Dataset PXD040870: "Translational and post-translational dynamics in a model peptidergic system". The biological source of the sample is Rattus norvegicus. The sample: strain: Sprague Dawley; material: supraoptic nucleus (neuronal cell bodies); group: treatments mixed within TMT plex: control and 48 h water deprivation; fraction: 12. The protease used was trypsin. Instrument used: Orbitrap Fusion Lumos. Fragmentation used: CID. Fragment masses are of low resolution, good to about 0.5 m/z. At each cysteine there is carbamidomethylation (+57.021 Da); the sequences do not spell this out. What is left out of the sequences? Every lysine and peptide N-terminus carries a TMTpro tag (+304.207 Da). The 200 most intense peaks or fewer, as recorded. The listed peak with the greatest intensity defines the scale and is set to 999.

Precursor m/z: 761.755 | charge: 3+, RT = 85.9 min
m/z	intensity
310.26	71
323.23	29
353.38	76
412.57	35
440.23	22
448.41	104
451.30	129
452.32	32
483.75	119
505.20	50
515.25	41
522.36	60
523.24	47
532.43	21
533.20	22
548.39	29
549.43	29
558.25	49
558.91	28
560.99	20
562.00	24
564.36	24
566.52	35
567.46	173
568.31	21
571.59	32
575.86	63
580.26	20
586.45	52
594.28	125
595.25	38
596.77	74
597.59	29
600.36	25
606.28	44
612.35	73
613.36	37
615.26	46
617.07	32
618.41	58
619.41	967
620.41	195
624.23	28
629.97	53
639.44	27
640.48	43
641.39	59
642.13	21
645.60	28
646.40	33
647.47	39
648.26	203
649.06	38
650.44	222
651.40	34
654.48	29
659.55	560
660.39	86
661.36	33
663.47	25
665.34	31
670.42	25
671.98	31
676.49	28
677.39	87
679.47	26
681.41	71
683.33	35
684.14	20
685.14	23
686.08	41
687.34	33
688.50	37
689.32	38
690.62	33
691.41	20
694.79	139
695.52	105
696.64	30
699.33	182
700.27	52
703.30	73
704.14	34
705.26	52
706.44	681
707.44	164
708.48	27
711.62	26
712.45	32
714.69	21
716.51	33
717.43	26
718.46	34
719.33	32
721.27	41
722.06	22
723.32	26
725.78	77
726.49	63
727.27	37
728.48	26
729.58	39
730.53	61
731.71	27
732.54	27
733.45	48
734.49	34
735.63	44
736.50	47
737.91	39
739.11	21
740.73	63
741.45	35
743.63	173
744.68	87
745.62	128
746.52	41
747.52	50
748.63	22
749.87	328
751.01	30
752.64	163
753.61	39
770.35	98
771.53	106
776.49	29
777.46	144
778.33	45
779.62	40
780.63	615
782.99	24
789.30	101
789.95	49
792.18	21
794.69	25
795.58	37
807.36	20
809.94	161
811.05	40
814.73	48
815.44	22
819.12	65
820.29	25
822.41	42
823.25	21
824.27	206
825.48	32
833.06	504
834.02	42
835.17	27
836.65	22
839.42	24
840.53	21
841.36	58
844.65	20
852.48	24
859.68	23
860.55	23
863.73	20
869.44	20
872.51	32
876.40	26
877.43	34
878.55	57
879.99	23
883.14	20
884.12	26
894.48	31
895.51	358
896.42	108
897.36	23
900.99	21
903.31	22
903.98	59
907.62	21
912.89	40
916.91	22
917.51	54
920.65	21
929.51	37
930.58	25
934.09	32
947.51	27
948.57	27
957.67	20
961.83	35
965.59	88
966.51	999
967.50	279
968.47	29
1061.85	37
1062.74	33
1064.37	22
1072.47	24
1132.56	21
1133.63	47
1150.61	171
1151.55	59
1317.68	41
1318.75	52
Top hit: SVDAFAAPSPASTASPAK
Chance of being right: 0.99
Modified residues: only the fixed ones; Bond coverage: 11 of 17; Order not shown by the fragments: S1-A4, F5-A6, P8-S9, P10-A11
Assignments: b6 2+ at 448.41, y1 at 451.30, y1 isotope at 452.32, b7 2+ or y7 2+ at 483.75, y2 at 522.36, y9 2+ at 567.46, y3 at 619.41, y3 isotope at 620.41, y11-H2O 2+ at 650.44, y11 2+ at 659.55, b4 at 677.39, y4 at 706.44, y4 isotope at 707.44, y5 at 777.46, y5 isotope at 778.33, b14-H2O 2+ at 780.63, b14 2+ at 789.30, b15 2+ at 833.06, y6 at 878.55, b6 at 895.51, b6 isotope at 896.42, y7 at 965.59, b7 at 966.51, b7 isotope at 967.50, y9 at 1133.63, b9 at 1150.61, b9 isotope at 1151.55, y11 at 1317.68, b11 at 1318.75